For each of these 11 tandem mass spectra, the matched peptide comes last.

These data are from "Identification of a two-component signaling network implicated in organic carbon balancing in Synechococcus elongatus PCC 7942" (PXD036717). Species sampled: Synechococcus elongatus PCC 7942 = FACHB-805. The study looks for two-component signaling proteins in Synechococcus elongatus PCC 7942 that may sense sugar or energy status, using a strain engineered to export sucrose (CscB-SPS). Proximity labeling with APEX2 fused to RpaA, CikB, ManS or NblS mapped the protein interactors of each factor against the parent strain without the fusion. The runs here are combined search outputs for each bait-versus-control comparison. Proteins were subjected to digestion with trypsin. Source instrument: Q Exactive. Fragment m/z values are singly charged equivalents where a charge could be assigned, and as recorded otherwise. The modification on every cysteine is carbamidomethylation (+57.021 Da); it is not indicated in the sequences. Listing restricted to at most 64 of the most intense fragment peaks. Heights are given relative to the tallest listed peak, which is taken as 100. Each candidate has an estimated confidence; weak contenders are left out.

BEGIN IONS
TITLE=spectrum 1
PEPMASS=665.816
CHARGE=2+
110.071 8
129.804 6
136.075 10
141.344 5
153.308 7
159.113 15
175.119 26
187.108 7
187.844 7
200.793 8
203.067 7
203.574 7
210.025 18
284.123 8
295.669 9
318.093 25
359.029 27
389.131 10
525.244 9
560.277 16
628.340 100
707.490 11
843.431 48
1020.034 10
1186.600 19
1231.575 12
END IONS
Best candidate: VSDDASQPQEVR, probable
Molecular formula: C53H87N17O23
Ions assigned:
a2	159.113
y1	175.119
b2	187.108
int. SD	203.067
b3-H2O	284.123
int. SDD	318.093
int. SDDA	389.131
y5	628.340
y7	843.431

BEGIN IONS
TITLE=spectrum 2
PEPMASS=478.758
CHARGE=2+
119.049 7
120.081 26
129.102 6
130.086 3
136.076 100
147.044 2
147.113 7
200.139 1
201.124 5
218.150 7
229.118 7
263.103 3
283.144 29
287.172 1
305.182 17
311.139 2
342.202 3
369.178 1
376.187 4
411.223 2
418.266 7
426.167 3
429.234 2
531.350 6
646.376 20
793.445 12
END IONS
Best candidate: YFDLLSAK, secure
Molecular formula: C46H69N9O13; Protein match: Phycobiliprotein ApcE (apcE, P28035)
Ions assigned:
imm(F)	120.081
y1-H2O	129.102
y1-NH3	130.086
imm(Y)	136.076
y1	147.113
y2-H2O	200.139
y2-NH3	201.124
y2	218.150
int. DL	229.118
int. FD	263.103
a2	283.144
y3-H2O	287.172
y3	305.182
b2	311.139
int. DLL	342.202
int. FDL	376.187
y4	418.266
b3	426.167
int. DLLS	429.234
y5	531.350
y6	646.376
y7	793.445

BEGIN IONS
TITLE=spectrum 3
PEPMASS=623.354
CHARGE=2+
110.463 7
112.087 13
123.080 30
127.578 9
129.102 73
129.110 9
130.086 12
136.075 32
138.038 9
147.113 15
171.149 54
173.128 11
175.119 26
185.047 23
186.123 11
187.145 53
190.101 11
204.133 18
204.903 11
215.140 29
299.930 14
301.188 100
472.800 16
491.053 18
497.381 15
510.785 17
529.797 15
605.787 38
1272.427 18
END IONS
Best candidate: KSVLESSTLPGK, probable
Molecular formula: C54H96N14O19
Ions assigned:
y1-H2O	129.102
y1-NH3	130.086
y1	147.113
y2-H2O	186.123
y2	204.133
y3	301.188

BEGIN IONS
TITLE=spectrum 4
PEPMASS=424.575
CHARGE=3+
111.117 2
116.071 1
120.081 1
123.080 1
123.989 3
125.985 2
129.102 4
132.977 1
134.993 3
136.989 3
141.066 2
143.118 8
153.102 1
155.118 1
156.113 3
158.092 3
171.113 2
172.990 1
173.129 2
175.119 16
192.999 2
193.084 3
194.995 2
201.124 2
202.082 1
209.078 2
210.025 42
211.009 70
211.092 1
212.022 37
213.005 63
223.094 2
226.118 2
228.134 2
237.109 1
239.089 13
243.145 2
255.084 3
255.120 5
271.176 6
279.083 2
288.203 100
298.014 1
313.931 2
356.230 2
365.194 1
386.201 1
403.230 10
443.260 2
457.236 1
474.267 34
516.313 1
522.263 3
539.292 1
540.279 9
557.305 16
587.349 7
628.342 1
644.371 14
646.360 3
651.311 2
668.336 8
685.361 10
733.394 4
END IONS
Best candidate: KNLSNAGIADIR, secure
Molecular formula: C53H94N18O18; Protein match: Small ribosomal subunit protein uS3 (rpsC, Q31L13)
Ions assigned:
int. GI-CO	143.118
y1-NH3	158.092
int. GI	171.113
int. LS-CO	173.129
y1	175.119
int. LS	201.124
int. SN	202.082
b2-NH3	226.118
int. NL	228.134
b2	243.145
y2-NH3	271.176
y2	288.203
b3	356.230
y3-NH3	386.201
y3	403.230
b4	443.260
y4-NH3	457.236
y4	474.267
b5-H2O	539.292
b5-NH3	540.279
b5	557.305
y5	587.349
b6	628.342
y6	644.371
b7-NH3	668.336
b7	685.361

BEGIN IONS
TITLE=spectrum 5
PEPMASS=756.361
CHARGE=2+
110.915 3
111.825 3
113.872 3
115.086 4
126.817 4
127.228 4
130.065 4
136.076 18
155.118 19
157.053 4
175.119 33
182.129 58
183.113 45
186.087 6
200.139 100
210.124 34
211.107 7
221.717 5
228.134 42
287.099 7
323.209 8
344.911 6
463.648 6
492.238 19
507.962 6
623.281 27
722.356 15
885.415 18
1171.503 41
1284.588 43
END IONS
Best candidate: QVLGNDYVMSTER, secure
Molecular formula: C63H102N18O23S; Protein match: Phycobilisome rod linker polypeptide (Synpcc7942_1049, Q31PE0)
Ions assigned:
imm(Y)	136.076
y1	175.119
a2	200.139
b2-H2O	210.124
b2-NH3	211.107
b2	228.134
int. GND	287.099
b3-H2O	323.209
y4	492.238
y5	623.281
y6	722.356
y7	885.415
y10	1171.503
y11	1284.588

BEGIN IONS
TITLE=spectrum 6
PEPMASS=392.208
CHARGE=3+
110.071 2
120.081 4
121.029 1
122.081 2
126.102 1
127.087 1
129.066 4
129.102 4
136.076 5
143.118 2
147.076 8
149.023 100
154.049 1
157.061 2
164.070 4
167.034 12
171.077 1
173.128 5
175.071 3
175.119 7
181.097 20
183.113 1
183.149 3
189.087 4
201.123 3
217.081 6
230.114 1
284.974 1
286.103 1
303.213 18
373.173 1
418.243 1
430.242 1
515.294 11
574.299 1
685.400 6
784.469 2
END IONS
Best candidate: SSSEVGIPDKR, secure
Molecular formula: C48H83N15O19; Protein match: PDZ/DHR/GLGF (Synpcc7942_1101, Q31P88)
Ions assigned:
a2	147.076
b2-H2O	157.061
b2	175.071
y1	175.119
y2	303.213
int. SEVG	373.173
y3	418.243
y4	515.294
y6	685.400
y7	784.469

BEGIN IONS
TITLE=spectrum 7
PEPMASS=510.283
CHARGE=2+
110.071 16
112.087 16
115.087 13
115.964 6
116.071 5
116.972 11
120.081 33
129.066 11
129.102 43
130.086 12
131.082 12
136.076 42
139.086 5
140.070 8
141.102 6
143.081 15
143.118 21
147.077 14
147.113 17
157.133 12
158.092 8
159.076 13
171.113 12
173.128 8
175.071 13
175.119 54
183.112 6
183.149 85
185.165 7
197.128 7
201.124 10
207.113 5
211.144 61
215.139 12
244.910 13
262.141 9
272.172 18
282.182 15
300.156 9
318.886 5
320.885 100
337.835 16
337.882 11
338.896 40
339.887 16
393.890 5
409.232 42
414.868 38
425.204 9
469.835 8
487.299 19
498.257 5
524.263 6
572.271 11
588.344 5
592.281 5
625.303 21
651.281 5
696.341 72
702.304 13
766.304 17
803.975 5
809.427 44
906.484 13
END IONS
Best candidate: IPLATDHPR, probable
Molecular formula: C45H74N14O13; Protein match: Ribosome biogenesis GTPase A (Synpcc7942_1114, Q31P75)
Ions assigned:
imm(H)	110.071
imm(R-NH3)	112.087
y1-NH3	158.092
y1	175.119
a2	183.149
b2	211.144
y2	272.172
int. PLA	282.182
y3	409.232
int. PLATD	498.257
y4	524.263
y5	625.303
y6	696.341
y7	809.427
y8	906.484

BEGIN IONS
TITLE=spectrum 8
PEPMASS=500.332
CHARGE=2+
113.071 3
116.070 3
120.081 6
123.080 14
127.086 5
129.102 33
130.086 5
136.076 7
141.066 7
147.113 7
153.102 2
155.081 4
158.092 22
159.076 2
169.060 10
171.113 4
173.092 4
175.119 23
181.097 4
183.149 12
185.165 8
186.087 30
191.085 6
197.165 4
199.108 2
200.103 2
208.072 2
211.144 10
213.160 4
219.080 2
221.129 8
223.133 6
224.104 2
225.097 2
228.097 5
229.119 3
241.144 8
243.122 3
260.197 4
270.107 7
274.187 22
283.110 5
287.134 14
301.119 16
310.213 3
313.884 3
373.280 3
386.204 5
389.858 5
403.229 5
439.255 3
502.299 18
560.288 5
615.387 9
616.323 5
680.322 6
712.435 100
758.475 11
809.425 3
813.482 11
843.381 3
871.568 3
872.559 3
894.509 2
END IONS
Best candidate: KLSAQVLLK, probable
Molecular formula: C46H86N12O12
Ions assigned:
y1-H2O	129.102
y1-NH3	130.086
y1	147.113
y2	260.197
y3	373.280
y7	758.475
y8	871.568

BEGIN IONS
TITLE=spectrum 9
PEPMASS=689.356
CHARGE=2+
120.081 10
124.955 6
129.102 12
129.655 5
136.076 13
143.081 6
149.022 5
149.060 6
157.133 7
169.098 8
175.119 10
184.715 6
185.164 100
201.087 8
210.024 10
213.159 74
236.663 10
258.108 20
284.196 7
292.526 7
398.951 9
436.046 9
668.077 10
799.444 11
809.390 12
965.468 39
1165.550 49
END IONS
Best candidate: VLAEGVETEFQR, probable
Molecular formula: C60H96N16O21
Ions assigned:
imm(F)	120.081
y1	175.119
a2	185.164
int. AE	201.087
b2	213.159
int. AEG	258.108
b3	284.196
y8	965.468
y10	1165.550

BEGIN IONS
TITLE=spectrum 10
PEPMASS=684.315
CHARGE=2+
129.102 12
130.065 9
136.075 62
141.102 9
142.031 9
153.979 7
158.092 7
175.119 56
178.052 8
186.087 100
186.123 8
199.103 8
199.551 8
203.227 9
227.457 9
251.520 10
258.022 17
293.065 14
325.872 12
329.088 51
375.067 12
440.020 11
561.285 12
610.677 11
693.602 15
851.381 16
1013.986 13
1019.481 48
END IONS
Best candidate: ANYPAEAAEFER, probable
Molecular formula: C60H86N16O21; Protein match: Transketolase (Synpcc7942_0538, Q31QU9)
Ions assigned:
imm(Y)	136.075
a2	158.092
y1	175.119
b2	186.087
y7	851.381
y9	1019.481

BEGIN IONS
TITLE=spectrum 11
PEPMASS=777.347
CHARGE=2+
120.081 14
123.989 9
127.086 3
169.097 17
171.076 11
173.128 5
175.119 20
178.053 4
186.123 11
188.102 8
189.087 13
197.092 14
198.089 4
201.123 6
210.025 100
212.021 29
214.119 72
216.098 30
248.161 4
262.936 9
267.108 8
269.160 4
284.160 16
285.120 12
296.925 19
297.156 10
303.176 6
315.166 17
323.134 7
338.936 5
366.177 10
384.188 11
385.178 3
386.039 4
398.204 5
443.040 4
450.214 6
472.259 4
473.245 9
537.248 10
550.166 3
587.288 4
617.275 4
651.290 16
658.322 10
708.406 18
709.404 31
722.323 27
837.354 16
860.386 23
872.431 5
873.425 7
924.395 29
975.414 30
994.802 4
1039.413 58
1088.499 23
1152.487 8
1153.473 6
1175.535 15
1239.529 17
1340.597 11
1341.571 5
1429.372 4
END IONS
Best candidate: VNTSLDSDANSM[Oxidation]QR, secure
Molecular formula: C59H100N20O27S
Ions assigned:
y1	175.119
a2	186.123
b2-NH3	197.092
b2	214.119
b3-H2O	297.156
y2	303.176
b3	315.166
b4-H2O	384.188
b4-NH3	385.178
y3	450.214
y4-CH4SO	473.245
y4	537.248
y5-CH4SO	587.288
y5	651.290
y6	722.323
y7	837.354
y8-CH4SO	860.386
y8	924.395
y9-CH4SO	975.414
y9	1039.413
y10-CH4SO	1088.499
y10	1152.487
y11-CH4SO	1175.535
y11	1239.529